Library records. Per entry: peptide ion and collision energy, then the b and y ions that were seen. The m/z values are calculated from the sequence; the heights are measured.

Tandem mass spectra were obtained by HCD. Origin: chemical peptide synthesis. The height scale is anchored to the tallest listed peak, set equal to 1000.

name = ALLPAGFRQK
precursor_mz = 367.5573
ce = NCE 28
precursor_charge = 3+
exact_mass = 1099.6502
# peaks
803.452:155 "y7"
706.399:475 "y6"
635.362:343 "y5"
515.314:6 "y9(2+)"
458.772:136 "y8(2+)"
431.272:14 "y3"
402.230:1000 "y7(2+)"
353.703:71 "y6(2+)"
318.185:20 "y5(2+)"
298.213:9 "b3"
289.674:3 "y4(2+)"
275.171:3 "y2"
185.128:189 "b2"
147.113:17 "y1"

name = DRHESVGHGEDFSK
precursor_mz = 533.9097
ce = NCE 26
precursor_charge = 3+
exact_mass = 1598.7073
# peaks
876.385:187 "y8"
819.363:114 "y7"
781.359:301 "b7"
727.308:324 "b13(2+)"
724.337:224 "b6"
683.792:195 "b12(2+)"
682.304:555 "y6"
625.269:170 "b5"
610.258:1000 "b11(2+)"
552.745:133 "b10(2+)"
538.237:163 "b4"
531.746:172 "y10(2+)"
496.240:235 "y4"
488.230:180 "y9(2+)"
488.223:180 "b9(2+)"
459.712:494 "b8(2+)"
438.696:281 "y8(2+)"
410.185:394 "y7(2+)"
391.183:176 "b7(2+)"
381.213:371 "y3"
362.672:68 "b6(2+)"
313.138:173 "b5(2+)"
269.622:38 "b4(2+)"
234.145:66 "y2"
147.113:228 "y1"

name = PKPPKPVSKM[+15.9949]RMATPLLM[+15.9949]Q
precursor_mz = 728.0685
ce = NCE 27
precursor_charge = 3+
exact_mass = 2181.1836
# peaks
1018.565:157 "b18(2+)"
979.025:561 "y17(2+)"
945.047:429 "b17(2+)"
888.505:282 "b16(2+)"
831.963:66 "b15(2+)"
783.436:136 "b14(2+)"
718.380:72 "y6"
697.394:68 "b12(2+)"
676.348:233 "y11(2+)"
617.333:270 "y5"
407.196:245 "y3"
323.208:291 "b3"
294.112:1000 "y2"
226.155:918 "b2"
147.076:984 "y1"

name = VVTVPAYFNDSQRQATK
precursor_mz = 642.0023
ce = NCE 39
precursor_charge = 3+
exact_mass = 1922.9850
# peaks
1525.739:108 "y13"
1428.687:153 "y12"
1357.650:263 "y11"
1194.586:449 "y10"
1047.518:436 "y9"
933.475:210 "y8"
818.448:441 "y7"
763.373:465 "y13(2+)"
731.416:99 "y6"
714.847:158 "y12(2+)"
679.328:226 "y11(2+)"
603.357:88 "y5"
597.797:143 "y10(2+)"
524.263:80 "y9(2+)"
447.256:48 "y4"
409.728:51 "y7(2+)"
319.198:76 "y3"
300.192:481 "b3"
248.160:222 "y2"
199.144:1000 "b2"
147.113:328 "y1"

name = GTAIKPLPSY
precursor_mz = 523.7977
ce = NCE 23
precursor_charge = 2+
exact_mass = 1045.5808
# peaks
888.519:498 "y8"
865.514:445 "b9"
817.482:350 "y7"
778.482:17 "b8"
704.398:503 "y6"
681.429:1000 "b7"
576.303:180 "y5"
568.345:10 "b6"
495.287:25 "y9(2+)"
479.250:8 "y4"
471.293:36 "b5"
444.763:190 "y8(2+)"
433.261:101 "b9(2+)"
409.245:18 "y7(2+)"
389.745:183 "b8(2+)"
366.166:978 "y3"
343.198:238 "b4"
341.218:9 "b7(2+)"
269.113:51 "y2"
230.114:73 "b3"
182.081:633 "y1"
159.076:272 "b2"

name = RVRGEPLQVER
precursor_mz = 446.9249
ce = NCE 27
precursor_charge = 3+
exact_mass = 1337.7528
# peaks
741.425:688 "y6"
644.373:94 "y5"
591.833:285 "y10(2+)"
582.828:720 "b10(2+)"
542.299:55 "y9(2+)"
531.289:361 "y4"
518.307:208 "b9(2+)"
468.772:260 "b8(2+)"
404.743:76 "b7(2+)"
403.230:199 "y3"
371.216:103 "y6(2+)"
304.162:87 "y2"
299.675:1000 "b5(2+)"
206.643:82 "b3(2+)"
175.119:992 "y1"

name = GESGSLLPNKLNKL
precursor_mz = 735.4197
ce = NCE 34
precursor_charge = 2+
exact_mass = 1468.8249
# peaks
1283.768:49 "y12"
1210.643:48 "b12"
1196.736:44 "y11"
1139.715:34 "y10"
1096.600:41 "b11"
1052.683:90 "y9"
983.516:8 "b10"
939.599:242 "y8"
826.515:1000 "y7"
729.462:51 "y6"
644.325:44 "b7"
642.388:41 "y12(2+)"
615.419:87 "y5"
598.872:16 "y11(2+)"
570.361:15 "y10(2+)"
531.241:116 "b6"
526.845:11 "y9(2+)"
487.324:64 "y4"
470.303:46 "y8(2+)"
418.157:92 "b5"
413.761:55 "y7(2+)"
374.240:111 "y3"
331.125:33 "b4"
274.103:87 "b3"
260.197:178 "y2"
187.071:261 "b2"
132.102:5 "y1"

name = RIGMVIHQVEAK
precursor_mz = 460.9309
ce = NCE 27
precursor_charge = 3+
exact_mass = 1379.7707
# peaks
824.462:74 "y7"
807.466:146 "b7"
711.378:339 "y6"
670.407:527 "b6"
617.840:274 "b11(2+)"
582.321:1000 "b10(2+)"
574.320:384 "y5"
557.323:552 "b5"
556.300:97 "y10(2+)"
517.800:368 "b9(2+)"
468.266:676 "b8(2+)"
458.254:186 "b4"
446.261:172 "y4"
412.735:161 "y7(2+)"
404.237:274 "b7(2+)"
356.193:357 "y6(2+)"
218.150:576 "y2"
147.113:292 "y1"

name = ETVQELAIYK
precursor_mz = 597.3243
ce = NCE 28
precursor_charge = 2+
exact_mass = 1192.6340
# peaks
1064.599:43 "y9"
963.551:461 "y8"
864.483:1000 "y7"
771.388:20 "b7"
736.424:965 "y6"
700.351:20 "b6"
607.381:471 "y5"
587.267:31 "b5"
532.803:14 "y9(2+)"
494.297:407 "y4"
482.279:182 "y8(2+)"
458.225:27 "b4"
432.745:166 "y7(2+)"
423.260:244 "y3"
330.166:31 "b3"
310.176:610 "y2"
304.194:13 "y5(2+)"
231.098:202 "b2"
147.113:169 "y1"

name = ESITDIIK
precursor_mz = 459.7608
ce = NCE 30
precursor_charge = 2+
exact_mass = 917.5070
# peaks
789.472:75 "y7"
702.440:208 "y6"
589.356:1000 "y5"
546.241:3 "b5"
488.308:301 "y4"
373.281:123 "y3"
351.723:53 "y6(2+)"
330.166:205 "b3"
295.181:12 "y5(2+)"
260.197:224 "y2"
217.082:75 "b2"
147.113:241 "y1"